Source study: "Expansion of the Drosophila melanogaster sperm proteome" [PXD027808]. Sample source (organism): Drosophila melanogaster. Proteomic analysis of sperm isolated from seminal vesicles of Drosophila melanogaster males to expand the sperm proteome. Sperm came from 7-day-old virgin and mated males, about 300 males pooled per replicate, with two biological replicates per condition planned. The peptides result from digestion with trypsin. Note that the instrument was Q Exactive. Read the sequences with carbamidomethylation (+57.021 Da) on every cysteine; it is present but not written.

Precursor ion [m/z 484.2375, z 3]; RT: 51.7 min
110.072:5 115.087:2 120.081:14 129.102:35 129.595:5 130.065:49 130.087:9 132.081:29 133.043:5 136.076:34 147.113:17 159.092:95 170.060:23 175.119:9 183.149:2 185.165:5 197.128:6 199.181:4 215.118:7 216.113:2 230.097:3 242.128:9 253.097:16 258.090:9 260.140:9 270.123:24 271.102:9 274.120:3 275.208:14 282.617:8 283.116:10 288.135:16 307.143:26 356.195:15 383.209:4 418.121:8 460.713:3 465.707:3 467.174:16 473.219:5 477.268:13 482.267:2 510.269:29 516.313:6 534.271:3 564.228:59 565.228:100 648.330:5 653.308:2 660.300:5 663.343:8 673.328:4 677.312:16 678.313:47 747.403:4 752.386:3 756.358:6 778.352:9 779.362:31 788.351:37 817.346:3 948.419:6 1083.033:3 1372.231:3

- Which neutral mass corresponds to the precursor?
  1449.691 Da; that is (m/z − 1.00728) times 3.

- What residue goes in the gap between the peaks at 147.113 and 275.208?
  Observed difference: 128.095. Matching residue: lysine (K). Residue mass: 128.095.

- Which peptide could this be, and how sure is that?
  (pyro)-QRLEYDWSDKK [very high]

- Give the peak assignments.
  129.10 [y1-H2O+] | 129.60 [y2-NH3++] | 130.09 [y1-NH3+] | 136.08 [imm(Y)] | 147.11 [y1+] | 159.09 [imm(W)] | 275.21 [y2+] | 477.27 [y4+] | 510.27 [b4+] | 663.34 [y5+] | 673.33 [b5+] | 788.35 [b6+]

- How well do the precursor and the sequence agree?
  The deviation from the calculated m/z of 484.2369 is +1.3 ppm.